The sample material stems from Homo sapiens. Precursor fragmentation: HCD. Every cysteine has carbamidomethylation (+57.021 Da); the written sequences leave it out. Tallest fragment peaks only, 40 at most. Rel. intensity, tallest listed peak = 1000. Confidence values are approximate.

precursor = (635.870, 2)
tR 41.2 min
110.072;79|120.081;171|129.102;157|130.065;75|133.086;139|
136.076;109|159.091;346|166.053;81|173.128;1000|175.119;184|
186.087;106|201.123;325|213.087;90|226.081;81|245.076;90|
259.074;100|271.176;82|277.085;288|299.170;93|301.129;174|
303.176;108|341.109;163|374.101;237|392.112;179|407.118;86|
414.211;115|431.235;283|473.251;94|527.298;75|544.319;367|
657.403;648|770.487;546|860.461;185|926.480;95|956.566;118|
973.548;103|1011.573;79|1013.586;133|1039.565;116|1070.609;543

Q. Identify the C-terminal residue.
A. The residue is arginine (R).

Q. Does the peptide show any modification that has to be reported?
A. No, nothing to report.

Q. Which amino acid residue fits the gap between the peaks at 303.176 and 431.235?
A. The gap equals 128.059 and corresponds to glutamine (Q), which has a residue mass of 128.059.

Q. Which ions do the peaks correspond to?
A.
a2	173.128
y5	657.403
y6	770.487
y9	1070.609
y4	544.319
Imm-W	159.091
b2	201.123
y3	431.235
y1	175.119
int. GGW	301.129
y8	1013.586
y7	956.566
y3-NH3	414.211
y2	303.176
y4-NH3	527.298

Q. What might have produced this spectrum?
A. SLGGWLLIQQR [0.99]

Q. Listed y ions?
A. y1, y2, y3, y4, y5, y6, y7, y8 and y9.

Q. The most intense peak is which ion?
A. Identity of m/z 173.128: a2 - the first 2 residues (SL), charge 1+, minus CO.

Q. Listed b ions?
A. b2.

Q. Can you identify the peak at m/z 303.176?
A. The peak at m/z 303.176 belongs to y2, i.e. the last 2 residues (QR), charge 1+.